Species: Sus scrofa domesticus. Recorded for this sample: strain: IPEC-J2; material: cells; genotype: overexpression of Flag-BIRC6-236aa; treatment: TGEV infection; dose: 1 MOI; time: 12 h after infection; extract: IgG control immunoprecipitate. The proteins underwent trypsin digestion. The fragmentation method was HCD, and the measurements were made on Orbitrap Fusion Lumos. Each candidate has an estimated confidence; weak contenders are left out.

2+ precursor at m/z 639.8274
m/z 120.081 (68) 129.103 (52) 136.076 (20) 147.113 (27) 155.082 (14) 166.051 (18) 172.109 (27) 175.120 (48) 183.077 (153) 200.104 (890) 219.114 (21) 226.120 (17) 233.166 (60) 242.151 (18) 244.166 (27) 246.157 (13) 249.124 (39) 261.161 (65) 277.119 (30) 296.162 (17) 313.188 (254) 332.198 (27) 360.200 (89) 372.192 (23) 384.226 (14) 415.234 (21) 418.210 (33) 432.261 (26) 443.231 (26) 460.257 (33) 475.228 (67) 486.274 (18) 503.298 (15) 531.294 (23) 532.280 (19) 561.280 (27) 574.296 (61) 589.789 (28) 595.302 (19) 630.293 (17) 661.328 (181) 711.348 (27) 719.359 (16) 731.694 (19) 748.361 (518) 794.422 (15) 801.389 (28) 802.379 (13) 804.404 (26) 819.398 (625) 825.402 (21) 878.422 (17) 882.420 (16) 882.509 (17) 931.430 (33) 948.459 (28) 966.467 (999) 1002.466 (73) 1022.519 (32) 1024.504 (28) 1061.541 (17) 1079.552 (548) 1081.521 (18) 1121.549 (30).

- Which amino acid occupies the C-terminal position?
  Arginine, R.

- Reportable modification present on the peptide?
  Modifications to report: none.

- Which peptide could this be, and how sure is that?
  AQIFASSVDNAR
Est. probability: 0.99
Could also be: n/a

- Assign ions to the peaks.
  175.120 [y1 +R], 246.157 [y2 +A], 360.200 [y3 +N], 475.228 [y4 +D], 574.296 [y5 +V], 661.328 [y6 +S], 748.361 [y7 +S], 819.398 [y8 +A], 966.467 [y9 +F], 1079.552 [y10 +I], 200.104 [b2 +AQ], 313.188 [b3 +I], 460.257 [b4 +F], 531.294 [b5 +A], 801.389 [y8-H2O], 802.379 [y8-NH3], 948.459 [y9-H2O], 1061.541 [y10-H2O], 595.302 [y11-H2O²⁺], 183.077 [b2-NH3], 296.162 [b3-NH3], 443.231 [b4-NH3], 172.109 [a2], 432.261 [a4], 503.298 [a5], 219.114 [int. FA], 233.166 [int. IF-CO], 242.151 [int. QI], 261.161 [int. IF], 332.198 [int. IFA], 120.081 [imm F]

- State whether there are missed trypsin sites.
  Count: 0.